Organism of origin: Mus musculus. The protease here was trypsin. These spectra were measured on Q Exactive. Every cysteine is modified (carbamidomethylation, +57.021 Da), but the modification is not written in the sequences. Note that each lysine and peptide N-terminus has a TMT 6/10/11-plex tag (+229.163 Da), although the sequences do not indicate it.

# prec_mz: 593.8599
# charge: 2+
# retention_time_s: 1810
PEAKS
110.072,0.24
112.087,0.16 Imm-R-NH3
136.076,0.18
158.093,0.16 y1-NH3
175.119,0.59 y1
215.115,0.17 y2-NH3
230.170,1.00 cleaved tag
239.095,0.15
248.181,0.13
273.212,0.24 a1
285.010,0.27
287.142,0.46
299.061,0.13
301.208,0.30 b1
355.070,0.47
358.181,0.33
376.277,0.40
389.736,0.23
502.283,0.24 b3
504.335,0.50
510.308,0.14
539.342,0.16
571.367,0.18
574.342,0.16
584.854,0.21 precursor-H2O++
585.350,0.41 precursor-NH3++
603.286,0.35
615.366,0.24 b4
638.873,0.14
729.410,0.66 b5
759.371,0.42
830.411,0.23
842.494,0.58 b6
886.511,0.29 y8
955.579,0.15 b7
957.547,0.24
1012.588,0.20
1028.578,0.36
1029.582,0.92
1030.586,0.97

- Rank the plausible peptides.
  #1 ASNLNLIGR: almost certain

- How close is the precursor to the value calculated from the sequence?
  The theoretical value, m/z 593.8589, yields a relative error of +1.7 ppm.